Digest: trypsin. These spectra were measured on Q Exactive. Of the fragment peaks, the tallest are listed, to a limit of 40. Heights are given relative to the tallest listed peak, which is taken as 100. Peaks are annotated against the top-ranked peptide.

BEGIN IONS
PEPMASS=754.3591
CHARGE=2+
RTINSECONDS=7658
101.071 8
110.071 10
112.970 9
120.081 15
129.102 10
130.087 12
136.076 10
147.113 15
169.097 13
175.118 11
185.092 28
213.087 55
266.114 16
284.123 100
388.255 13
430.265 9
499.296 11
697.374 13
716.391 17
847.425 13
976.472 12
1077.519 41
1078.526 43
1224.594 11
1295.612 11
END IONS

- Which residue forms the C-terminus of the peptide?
  K, that is, lysine.

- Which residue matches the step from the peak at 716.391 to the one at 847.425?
  gap=131.034; residue=methionine (M); residue mass=131.040

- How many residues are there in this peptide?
  13 residues in total.

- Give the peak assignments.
    101.071 imm Q
  120.081 imm F
  129.102 y1-18
  130.087 y1-17
  147.113 y1
  169.097 internal-PA
  185.092 a2
  213.087 b2
  266.114 b3-18
  284.123 b3
  388.255 y3
  716.391 y6
  847.425 y7
  976.472 y8
  1077.519 y9
  1078.526 y9 M+1
  1224.594 y10
  1295.612 y11

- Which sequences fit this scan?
  DPAFTEMAEQLQK - very high